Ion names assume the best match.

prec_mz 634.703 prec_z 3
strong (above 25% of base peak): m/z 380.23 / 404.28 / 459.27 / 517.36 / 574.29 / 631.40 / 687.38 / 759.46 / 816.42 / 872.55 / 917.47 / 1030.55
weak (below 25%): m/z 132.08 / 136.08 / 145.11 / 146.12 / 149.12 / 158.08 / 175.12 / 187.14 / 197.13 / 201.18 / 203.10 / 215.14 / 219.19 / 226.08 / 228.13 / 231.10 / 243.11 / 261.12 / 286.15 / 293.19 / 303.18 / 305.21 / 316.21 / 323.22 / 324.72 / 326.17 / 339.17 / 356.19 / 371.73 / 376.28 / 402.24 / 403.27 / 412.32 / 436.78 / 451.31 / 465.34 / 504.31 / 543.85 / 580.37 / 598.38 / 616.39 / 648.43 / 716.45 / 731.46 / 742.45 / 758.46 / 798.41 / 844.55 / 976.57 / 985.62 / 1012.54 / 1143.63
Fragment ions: 175.12 = y1 +R, 303.18 = y3 +GA, 402.24 = y4 +V, 459.27 = y5 +G, 574.29 = y6 +D, 687.38 = y7 +I, 816.42 = y8 +E, 917.47 = y9 +T, 1030.55 = y10 +L, 1143.63 = y11 +I, 404.28 = b1 +[+304.2054]-V, 517.36 = b2 +I, 631.40 = b3 +N, 759.46 = b4 +Q, 872.55 = b5 +I, 985.62 = b6 +L, 286.15 = y3-NH3, 798.41 = y8-H2O, 1012.54 = y10-H2O, 742.45 = b4-NH3, 376.28 = a1, 731.46 = a4, 844.55 = a5, 187.14 = internal LT-CO, 197.13 = internal LT-H2O, 203.10 = internal TE-CO, 215.14 = internal LT, 228.13 = internal IN, 231.10 = internal TE, 243.11 = internal NQ, 356.19 = internal INQ, 305.21 = cleaved tag
Possible sequences: {"[+304.2054]-VINQILTEIDGVGAR": 0.99}
Chemical formula: C76[13C]7H144N23[15N]O26 | Matched intensity: 75% | Backbone bonds with an ion: 13 of 14 | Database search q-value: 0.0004 | Neutral mass: 1901.087 Da | Residues whose order the peaks leave open: G13-A14

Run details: The sample was obtained from Phaeodactylum tricornutum. Trypsin digestion, iTRAQ 8-plex labelling, fractionation, IMAC phosphopeptide enrichment for phospho runs, LC-MS/MS on LTQ Orbitrap Velos or Velos Pro. Sample details: material: cells. Peptides were produced with trypsin as the protease. Data acquired on LTQ Orbitrap Velos.